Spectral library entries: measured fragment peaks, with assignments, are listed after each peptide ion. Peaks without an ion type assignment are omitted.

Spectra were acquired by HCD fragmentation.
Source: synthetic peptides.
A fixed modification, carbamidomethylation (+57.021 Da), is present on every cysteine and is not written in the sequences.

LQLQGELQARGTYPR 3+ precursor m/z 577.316
m/z: 112.087, I: 9, annotation: immonium R-NH3
m/z: 136.076, I: 36, annotation: immonium Y
m/z: 158.093, I: 8, annotation: y1-NH3
m/z: 175.119, I: 39, annotation: y1
m/z: 214.155, I: 12, annotation: a2
m/z: 225.123, I: 33, annotation: b2-NH3
m/z: 242.150, I: 71, annotation: b2
m/z: 255.145, I: 25, annotation: y2-NH3
m/z: 272.173, I: 13, annotation: y2
m/z: 315.130, I: 9, annotation: internal QGE
m/z: 474.753, I: 9, annotation: y8++
m/z: 531.298, I: 27, annotation: y9++
m/z: 593.306, I: 17, annotation: y5
m/z: 595.818, I: 7, annotation: y10++
m/z: 624.329, I: 67, annotation: y11++
m/z: 679.353, I: 15, annotation: y12-H2O++
m/z: 679.847, I: 29, annotation: y12-NH3++
m/z: 688.359, I: 57, annotation: y12++
m/z: 732.383, I: 10, annotation: y6-NH3
m/z: 736.394, I: 10, annotation: y13-NH3++
m/z: 744.900, I: 100, annotation: y13++
m/z: 800.417, I: 20, annotation: y14-NH3++
m/z: 803.417, I: 18, annotation: y7-NH3
m/z: 808.937, I: 8, annotation: y14++
m/z: 931.475, I: 14, annotation: y8-NH3
m/z: 1044.561, I: 8, annotation: y9-NH3
m/z: 1230.615, I: 11, annotation: y11-NH3
Assignment confidence: 99%